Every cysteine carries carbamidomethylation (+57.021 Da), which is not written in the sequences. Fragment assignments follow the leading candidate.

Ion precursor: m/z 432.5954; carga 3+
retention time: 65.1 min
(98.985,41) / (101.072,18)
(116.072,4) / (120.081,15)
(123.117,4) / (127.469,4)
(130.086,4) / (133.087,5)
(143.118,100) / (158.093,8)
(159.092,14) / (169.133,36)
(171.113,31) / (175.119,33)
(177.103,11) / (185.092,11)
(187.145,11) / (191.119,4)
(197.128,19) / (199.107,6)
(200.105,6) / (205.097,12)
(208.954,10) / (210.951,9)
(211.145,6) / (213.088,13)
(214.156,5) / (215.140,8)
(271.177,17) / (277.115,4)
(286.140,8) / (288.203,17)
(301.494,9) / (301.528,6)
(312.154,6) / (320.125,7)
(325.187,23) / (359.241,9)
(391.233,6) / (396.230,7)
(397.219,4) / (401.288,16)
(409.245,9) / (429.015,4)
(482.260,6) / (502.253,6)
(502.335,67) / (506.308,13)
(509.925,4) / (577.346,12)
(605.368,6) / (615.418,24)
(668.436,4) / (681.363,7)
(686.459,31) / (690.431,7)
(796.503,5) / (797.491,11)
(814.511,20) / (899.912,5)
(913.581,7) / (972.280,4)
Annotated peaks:
| m/z | ion |
|---|---|
| 101.07 | Imm-Q |
| 143.12 | a2 |
| 158.09 | y1-NH3 |
| 169.13 | int(PV-CO) |
| 171.11 | b2 |
| 175.12 | y1 |
| 185.09 | int(DP-CO) |
| 187.15 | int(LT-CO) |
| 197.13 | int(PV) |
| 200.11 | int(QA) |
| 213.09 | int(DP) |
| 215.14 | int(LT) |
| 271.18 | y2-NH3 |
| 286.14 | b3 |
| 288.20 | y2 |
| 312.15 | int(DPV) |
| 325.19 | int(PVQ) |
| 401.29 | y3 |
| 482.26 | b5 |
| 502.34 | y4 |
| 615.42 | y5 |
| 668.44 | y6-H2O |
| 681.36 | b7 |
| 686.46 | y6 |
| 796.50 | y7-H2O |
| 797.49 | y7-NH3 |
| 814.51 | y7 |
| 913.58 | y8 |
Shortlist:
* GLDPVQALTLLR (confidence 0.99)
Modified residues: none
Molecular formula: C58H102N16O17
Monoisotopic mass: 1294.7609 Da
Mass error: +2.7 ppm
Explained intensity: 67%
Backbone bonds with an ion: 10 of 11
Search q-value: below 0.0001
Protein: Pyruvate dehydrogenase (Acetyl-transferring) E1 component subunit alpha (pdhA, A0ABY6IHU1)
Location: 120-131
Taxon: Streptomyces peucetius
Neutral mass: 1294.764 Da

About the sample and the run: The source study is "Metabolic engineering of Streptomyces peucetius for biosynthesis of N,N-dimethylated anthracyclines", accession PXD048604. The sample was sourced from Streptomyces peucetius subsp. caesius. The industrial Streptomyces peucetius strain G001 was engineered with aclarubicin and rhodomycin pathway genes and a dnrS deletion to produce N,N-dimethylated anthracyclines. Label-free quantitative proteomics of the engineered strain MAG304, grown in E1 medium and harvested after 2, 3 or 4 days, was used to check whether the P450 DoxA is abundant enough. Protease for the digest: trypsin. Recorded with HCD fragmentation (instrument: Q Exactive HF).